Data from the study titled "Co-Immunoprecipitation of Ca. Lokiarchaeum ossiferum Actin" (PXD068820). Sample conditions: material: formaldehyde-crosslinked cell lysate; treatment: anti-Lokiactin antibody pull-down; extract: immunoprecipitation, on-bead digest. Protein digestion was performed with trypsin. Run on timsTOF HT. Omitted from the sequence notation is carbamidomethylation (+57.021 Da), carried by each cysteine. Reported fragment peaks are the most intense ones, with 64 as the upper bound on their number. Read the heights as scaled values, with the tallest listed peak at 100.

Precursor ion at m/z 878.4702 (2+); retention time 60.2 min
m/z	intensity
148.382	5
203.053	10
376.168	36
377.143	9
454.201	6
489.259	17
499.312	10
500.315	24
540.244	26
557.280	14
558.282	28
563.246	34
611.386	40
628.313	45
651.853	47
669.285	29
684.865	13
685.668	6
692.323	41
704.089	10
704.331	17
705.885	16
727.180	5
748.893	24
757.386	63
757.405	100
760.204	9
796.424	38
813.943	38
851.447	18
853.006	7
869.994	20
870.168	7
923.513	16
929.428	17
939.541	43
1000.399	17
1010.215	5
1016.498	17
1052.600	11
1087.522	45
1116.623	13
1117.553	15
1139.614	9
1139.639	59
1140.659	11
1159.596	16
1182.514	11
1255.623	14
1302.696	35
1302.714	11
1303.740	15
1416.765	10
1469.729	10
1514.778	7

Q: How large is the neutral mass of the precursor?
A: Taking the proton mass 1.00728 off the m/z and then multiplying by 2 gives 1754.926 Da.

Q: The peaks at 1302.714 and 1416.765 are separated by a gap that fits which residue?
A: The separation is 114.051, consistent with asparagine (N) at residue mass 114.043.

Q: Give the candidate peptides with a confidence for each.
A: [Acetyl]-SLPNYSLEQALTHLK
Match probability: 99%

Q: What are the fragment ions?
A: 611.386 y5, 651.853 y11++, 704.331 b6, 748.893 y13-NH3++, 757.405 y13++, 796.424 b14-H2O++, 813.943 y14++, 929.428 b8-NH3, 939.541 y8, 1052.600 y9, 1139.639 y10, 1302.714 y11, 1416.765 y12

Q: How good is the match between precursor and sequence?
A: The calculated m/z is 878.4674, so the error is +3.2 ppm.

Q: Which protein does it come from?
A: Tetratricopeptide repeat protein (NEF87_005049, A0ABY6I265), residues 2 to 16.

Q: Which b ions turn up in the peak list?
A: b6.